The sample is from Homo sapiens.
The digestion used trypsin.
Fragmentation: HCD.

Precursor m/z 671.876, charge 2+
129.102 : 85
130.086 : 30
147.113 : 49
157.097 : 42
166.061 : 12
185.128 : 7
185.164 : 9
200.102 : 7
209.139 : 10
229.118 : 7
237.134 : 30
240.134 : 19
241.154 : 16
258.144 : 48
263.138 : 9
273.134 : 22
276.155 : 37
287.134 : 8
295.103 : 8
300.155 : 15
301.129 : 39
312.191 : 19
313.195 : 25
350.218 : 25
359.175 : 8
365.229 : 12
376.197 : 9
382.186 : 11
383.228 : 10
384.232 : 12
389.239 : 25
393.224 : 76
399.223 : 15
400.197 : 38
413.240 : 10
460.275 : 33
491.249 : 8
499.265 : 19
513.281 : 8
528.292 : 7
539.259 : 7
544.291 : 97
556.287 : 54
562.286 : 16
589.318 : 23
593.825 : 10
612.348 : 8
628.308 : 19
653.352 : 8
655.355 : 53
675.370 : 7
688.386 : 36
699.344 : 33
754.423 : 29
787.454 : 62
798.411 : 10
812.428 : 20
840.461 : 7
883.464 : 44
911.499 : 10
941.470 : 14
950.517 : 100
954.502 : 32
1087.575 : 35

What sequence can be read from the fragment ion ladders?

The precursor's neutral mass is 1341.737 Da, given m/z 671.876 and charge 2+.

y ions: C-terminus first, starting mass water plus a proton (19.018):
y1 147.113: +128.095 = K
y2 276.155: +129.042 = E
y3 389.239: +113.084 = L/I
y4 460.275: +71.036 = A
y5 589.318: +129.043 = E
y6 688.386: +99.068 = V
y7 787.454: +99.068 = V
y8 950.517: +163.063 = Y
y9 1087.575: +137.058 = H
From: last y ion; to: whole peptide (MH+); difference: 255.17 = possibly R + V

b series, N-terminal end first, starting from the mass of a proton (1.007):
b(n) 157.097: +156.090 = possibly R, or G + V
b(n) 393.224: +236.127 = possibly H + V
b(n) 556.287: +163.063 = Y
b(n) 655.355: +99.068 = V
b(n) 754.423: +99.068 = V
b(n) 883.464: +129.041 = E
b(n) 954.502: +71.038 = A
Delta mass, final b ion to full peptide (MH+ minus water): 370.23 = a gap that this step does not resolve

From b 157.097, y 1087.575 and the neutral mass: 99.08 = V

Partial sequence: <156.090>VHYVVEALEK. L is written for L/I.

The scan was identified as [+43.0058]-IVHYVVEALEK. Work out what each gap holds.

156.090 = [+43.0058]-I (calculated 156.090)
The peptide's calculated mass is 1341.729 Da.

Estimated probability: 0.99
Marked peaks:
m/z 129.10: a1
m/z 130.09: y1-17
m/z 147.11: y1
m/z 157.10: b1
m/z 185.13: int AL
m/z 209.14: int VH-28
m/z 229.12: int VE
m/z 237.13: int VH
m/z 258.14: y2-18
m/z 263.14: int YV
m/z 273.13: int HY-28
m/z 276.16: y2
m/z 300.16: int VEA
m/z 301.13: int HY
m/z 365.23: a3
m/z 389.24: y3
m/z 393.22: b3
m/z 399.22: int VVEA
m/z 400.20: int VHY
m/z 413.24: int VEAL
m/z 460.28: y4
m/z 491.25: int YVVE
m/z 499.27: int VHYV
m/z 528.29: a4
m/z 544.29: y9(2+)
m/z 556.29: b4
m/z 589.32: y5
m/z 593.83: y10(2+)
m/z 655.36: b5
m/z 688.39: y6
m/z 754.42: b6
m/z 787.45: y7
m/z 883.46: b7
m/z 950.52: y8
m/z 954.50: b8
m/z 1087.58: y9